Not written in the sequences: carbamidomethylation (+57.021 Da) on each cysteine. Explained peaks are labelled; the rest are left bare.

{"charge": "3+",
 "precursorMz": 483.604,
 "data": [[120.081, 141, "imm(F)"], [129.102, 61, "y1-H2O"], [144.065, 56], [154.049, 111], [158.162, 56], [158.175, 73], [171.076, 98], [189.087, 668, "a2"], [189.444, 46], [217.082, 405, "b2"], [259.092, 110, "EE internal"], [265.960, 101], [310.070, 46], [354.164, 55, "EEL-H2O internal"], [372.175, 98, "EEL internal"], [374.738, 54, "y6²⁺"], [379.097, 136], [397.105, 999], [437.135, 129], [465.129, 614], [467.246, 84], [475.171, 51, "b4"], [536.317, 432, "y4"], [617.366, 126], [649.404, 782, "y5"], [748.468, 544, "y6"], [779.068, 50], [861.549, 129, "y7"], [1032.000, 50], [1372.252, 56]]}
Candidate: SEEELLVIFNKK
Match confidence: 99%
Other contenders: none
Chemical formula: C66H109N15O21
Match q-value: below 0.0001
Source protein: Cell growth-regulating nucleolar protein (LYAR, Q9NX58)
Protein positions: 350-361
Precursor neutral mass: 1447.790 Da

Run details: Taxonomy: Homo sapiens. Sample conditions: strain: HEK293; material: nuclear extract; extract: biotinylated RNA oligonucleotide pull-down. The peptides come from proteins digested with trypsin. Instrument of acquisition: Q Exactive. Note that fragments of known charge are reported as if singly charged.